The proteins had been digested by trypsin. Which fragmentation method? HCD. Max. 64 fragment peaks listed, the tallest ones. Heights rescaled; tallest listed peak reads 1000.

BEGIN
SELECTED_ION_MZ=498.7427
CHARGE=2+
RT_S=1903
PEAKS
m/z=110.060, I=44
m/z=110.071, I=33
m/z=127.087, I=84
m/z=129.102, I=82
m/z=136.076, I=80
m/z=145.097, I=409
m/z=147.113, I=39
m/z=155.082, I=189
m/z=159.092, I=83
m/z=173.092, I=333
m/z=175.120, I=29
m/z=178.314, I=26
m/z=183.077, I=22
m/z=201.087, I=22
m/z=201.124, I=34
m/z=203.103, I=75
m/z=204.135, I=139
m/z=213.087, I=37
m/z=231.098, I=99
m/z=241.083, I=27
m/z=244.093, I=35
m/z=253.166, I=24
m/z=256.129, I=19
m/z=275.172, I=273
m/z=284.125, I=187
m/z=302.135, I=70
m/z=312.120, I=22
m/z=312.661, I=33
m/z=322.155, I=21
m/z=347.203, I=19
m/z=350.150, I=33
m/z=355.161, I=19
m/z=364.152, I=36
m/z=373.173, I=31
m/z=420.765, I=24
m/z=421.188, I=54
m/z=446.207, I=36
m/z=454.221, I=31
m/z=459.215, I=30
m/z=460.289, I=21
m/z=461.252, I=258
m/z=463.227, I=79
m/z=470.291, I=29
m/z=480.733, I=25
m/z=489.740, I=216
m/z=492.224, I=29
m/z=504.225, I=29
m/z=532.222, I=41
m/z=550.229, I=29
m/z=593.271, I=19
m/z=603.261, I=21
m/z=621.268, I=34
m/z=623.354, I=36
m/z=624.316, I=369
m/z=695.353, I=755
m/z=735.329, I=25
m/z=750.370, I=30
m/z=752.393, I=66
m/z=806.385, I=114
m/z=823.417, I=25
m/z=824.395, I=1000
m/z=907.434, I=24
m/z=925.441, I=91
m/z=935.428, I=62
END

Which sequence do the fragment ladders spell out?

The precursor at m/z 498.7427 with charge 2+ has a neutral mass of 995.471 Da.

y ions in order from the C-terminus, measured from water plus a proton (19.018):
y1 147.113: +128.095 = K
y2 204.135: +57.022 = G
y3 275.172: +71.037 = A
y4 461.252: +186.080 = W
y5 624.316: +163.064 = Y
y6 695.353: +71.037 = A
y7 824.395: +129.042 = E
y8 925.441: +101.046 = T
From: last y ion; to: whole peptide (MH+); difference: 71.04 = A

b series from the N-terminal end, starting value H+ (1.007):
b2 173.092: +172.085 = a mass that would fit A + T
b3 302.135: +129.043 = E
b4 373.173: +71.038 = A

This spectrum was matched to ATEAYWAGK, which has a computed mass of 995.471 Da.

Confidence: confident, 99%
Fragment annotation: 824.395 is y7; 695.353 is y6; 145.097 is a2; 624.316 is y5; 173.092 is b2; 275.172 is y3; 461.252 is y4; 489.740 is prec-H2O^2; 155.082 is b2-H2O; 284.125 is b3-H2O; 204.135 is y2; 806.385 is y7-H2O; 231.098 is int TE; 925.441 is y8; 159.092 is immonium W; 129.102 is y1-H2O; 136.076 is immonium Y; 463.227 is y8^2; 203.103 is int TE-CO; 302.135 is b3; 421.188 is int AYW; 147.113 is y1; 213.087 is int TE-H2O; 364.152 is int EAY; 350.150 is int YW; 312.661 is y5^2; 373.173 is b4; 454.221 is y8-H2O^2; 492.224 is int AYWA; 550.229 is int EAYW; 907.434 is y8-H2O; 201.087 is int EA; 183.077 is int EA-H2O; 322.155 is int YW-CO; 355.161 is b4-H2O
Probably co-isolated: NEEYLATR, charge 2, m/z 498.24; its peaks: 175.120 is y1; 244.093 is b2; 347.203 is y3; 460.289 is y4; 623.354 is y5; 752.393 is y6